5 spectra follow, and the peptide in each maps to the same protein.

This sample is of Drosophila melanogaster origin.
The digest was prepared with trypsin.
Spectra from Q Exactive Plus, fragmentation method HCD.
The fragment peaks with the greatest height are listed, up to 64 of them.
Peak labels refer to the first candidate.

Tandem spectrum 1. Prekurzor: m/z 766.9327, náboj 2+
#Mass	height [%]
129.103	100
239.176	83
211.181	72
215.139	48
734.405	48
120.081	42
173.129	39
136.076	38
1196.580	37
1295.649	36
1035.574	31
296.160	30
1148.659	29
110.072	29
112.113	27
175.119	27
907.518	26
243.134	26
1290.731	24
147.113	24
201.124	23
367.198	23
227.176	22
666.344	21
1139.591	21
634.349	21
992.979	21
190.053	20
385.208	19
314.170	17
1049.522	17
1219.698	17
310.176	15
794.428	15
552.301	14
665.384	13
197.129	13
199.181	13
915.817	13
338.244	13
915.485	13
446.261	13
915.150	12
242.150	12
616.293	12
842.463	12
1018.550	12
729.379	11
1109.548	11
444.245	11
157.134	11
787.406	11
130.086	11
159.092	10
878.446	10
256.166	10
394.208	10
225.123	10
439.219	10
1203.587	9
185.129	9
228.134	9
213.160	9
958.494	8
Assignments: {"147.113": "y1", "310.176": "y2", "439.219": "y3", "552.301": "y4", "665.384": "y5", "794.428": "y6", "907.518": "y7", "1035.574": "y8", "1148.659": "y9", "1219.698": "y10", "1290.731": "y11", "243.134": "b2", "314.170": "b3", "385.208": "b4", "129.103": "y1-18", "130.086": "y1-17", "1018.550": "y8-17", "225.123": "b2-18", "296.160": "b3-18", "367.198": "b4-18", "215.139": "a2", "256.166": "internal IAA", "136.076": "imm. Y"}
Top candidate: EIAALQLELLEYK (very strong)

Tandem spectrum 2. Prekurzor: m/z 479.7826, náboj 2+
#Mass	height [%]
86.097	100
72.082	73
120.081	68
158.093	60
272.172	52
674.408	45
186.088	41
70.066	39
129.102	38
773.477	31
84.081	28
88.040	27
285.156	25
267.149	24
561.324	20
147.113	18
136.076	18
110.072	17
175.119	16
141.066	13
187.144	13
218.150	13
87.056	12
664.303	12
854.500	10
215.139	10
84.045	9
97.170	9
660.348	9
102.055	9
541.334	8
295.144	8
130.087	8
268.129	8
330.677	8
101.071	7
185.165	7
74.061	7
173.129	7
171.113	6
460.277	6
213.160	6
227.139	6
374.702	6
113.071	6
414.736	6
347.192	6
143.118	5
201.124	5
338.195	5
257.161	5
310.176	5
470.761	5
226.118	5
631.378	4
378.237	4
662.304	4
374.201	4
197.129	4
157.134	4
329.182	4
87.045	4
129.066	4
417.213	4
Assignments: {"147.113": "y1", "218.150": "y2", "347.192": "y3", "460.277": "y4", "561.324": "y5", "674.408": "y6", "773.477": "y7", "186.088": "b2", "285.156": "b3", "129.102": "y1-18", "130.087": "y1-17", "201.124": "y2-17", "329.182": "y3-18", "378.237": "y7-18^2", "268.129": "b3-17", "87.056": "a1", "158.093": "a2", "257.161": "a3", "143.118": "internal AV-28", "171.113": "internal AV", "185.165": "internal VL-28", "187.144": "internal LT-28", "197.129": "internal LT-18", "213.160": "internal VL", "215.139": "internal LT", "72.082": "imm. V", "74.061": "imm. T", "84.045": "imm. E-18", "84.081": "imm. K-17", "86.097": "imm. L/I", "102.055": "imm. E"}
Top candidate: NAVLTLEAK (very strong)

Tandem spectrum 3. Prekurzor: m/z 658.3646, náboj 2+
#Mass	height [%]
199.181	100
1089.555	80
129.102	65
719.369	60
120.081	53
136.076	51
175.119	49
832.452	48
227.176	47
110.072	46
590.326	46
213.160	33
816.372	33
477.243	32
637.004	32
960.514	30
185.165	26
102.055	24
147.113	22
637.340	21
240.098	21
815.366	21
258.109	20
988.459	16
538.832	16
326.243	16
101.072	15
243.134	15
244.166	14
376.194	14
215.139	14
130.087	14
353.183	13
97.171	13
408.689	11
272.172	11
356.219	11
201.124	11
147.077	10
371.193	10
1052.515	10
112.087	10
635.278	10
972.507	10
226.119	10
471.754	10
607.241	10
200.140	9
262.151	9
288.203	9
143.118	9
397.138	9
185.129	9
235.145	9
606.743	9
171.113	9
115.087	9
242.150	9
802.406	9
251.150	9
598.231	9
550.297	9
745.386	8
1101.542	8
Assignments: {"175.119": "y1", "262.151": "y2", "376.194": "y3", "477.243": "y4", "590.326": "y5", "719.369": "y6", "832.452": "y7", "960.514": "y8", "1089.555": "y9", "227.176": "b2", "356.219": "b3", "471.754": "y8-18^2", "199.181": "a2", "353.183": "internal IEQ-18", "371.193": "internal IEQ", "101.072": "imm. Q", "102.055": "imm. E", "112.087": "imm. R-17"}
Top candidate: LIEQLELTNSR (very strong)

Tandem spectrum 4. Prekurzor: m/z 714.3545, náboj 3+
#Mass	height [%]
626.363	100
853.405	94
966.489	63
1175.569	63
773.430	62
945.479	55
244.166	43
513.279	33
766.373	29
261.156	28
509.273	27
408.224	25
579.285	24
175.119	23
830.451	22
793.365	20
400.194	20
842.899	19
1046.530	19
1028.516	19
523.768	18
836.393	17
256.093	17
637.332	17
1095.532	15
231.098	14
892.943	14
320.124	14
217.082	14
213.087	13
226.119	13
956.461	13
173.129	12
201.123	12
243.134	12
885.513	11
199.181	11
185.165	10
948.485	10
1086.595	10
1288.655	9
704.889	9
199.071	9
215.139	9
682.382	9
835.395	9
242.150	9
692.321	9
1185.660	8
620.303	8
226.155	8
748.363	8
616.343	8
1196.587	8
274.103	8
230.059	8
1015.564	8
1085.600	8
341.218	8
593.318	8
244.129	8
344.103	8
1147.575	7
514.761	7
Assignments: {"261.156": "y2", "408.224": "y3", "509.273": "y4", "637.332": "y5", "766.373": "y6", "853.405": "y7", "966.489": "y8", "1095.532": "y9", "1196.587": "y10", "400.194": "b3", "513.279": "b4", "626.363": "b5", "773.430": "b6", "830.451": "b7", "945.479": "b8", "1046.530": "b9", "523.768": "b9^2", "1175.569": "b10", "1288.655": "b11", "244.129": "y2-17", "620.303": "y5-17", "748.363": "y6-18", "835.395": "y7-18", "948.485": "y8-18", "1028.516": "b9-18", "514.761": "b9-18^2", "579.285": "b10-18^2", "1147.575": "a10", "173.129": "internal LS-28", "199.071": "internal DT-18", "201.123": "internal LS", "213.087": "internal TE-18", "215.139": "internal EL-28", "217.082": "internal DT", "231.098": "internal TE", "243.134": "internal EL", "256.093": "internal GDT-18", "274.103": "internal GDT", "320.124": "internal FGD"}
Top candidate: RQDLLFGDTELSEQTFNK (very strong)

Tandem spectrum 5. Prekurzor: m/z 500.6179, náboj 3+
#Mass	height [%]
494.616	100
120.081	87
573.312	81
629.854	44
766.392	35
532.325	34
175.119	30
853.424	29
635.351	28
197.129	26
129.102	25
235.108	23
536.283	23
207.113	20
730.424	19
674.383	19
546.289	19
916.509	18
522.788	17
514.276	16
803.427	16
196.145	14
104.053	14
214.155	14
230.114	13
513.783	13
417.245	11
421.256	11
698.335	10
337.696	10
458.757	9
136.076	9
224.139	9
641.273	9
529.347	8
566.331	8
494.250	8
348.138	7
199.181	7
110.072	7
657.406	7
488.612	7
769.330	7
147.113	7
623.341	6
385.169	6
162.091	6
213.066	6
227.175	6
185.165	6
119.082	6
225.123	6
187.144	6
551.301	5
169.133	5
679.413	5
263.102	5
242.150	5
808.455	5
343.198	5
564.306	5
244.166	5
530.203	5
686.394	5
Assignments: {"175.119": "y1", "417.245": "y3", "546.289": "y4", "674.383": "y5", "337.696": "y5^2", "803.427": "y6", "916.509": "y7", "458.757": "y7^2", "522.788": "y8^2", "573.312": "y9^2", "629.854": "y10^2", "686.394": "y11^2", "242.150": "b2", "513.783": "y8-18^2", "514.276": "y8-17^2", "564.306": "y9-18^2", "224.139": "b2-18", "225.123": "b2-17", "566.331": "b5-18", "679.413": "b6-18", "808.455": "b7-18", "214.155": "a2", "494.616": "precursor-18^3", "199.181": "internal LI-28", "227.175": "internal LI", "230.114": "internal TQ", "343.198": "internal ITQ"}
Top candidate: QLITQLEKELER (very strong)
Likely co-fragmented peptide: FSMVDFVR [z=2] - b2 235.108, y3 421.256, y4 536.283, y5 635.351, y6 766.392, y7 853.424

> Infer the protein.
Kinesin-like protein (Klp31E, Q9NGN7).

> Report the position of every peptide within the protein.
EIAALQLELLEYK (384-396), LIEQLELTNSR (576-586), NAVLTLEAK (724-732), QLITQLEKELER (800-811), RQDLLFGDTELSEQTFNK (1029-1046).

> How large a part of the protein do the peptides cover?
63 out of 1048 residues (6%).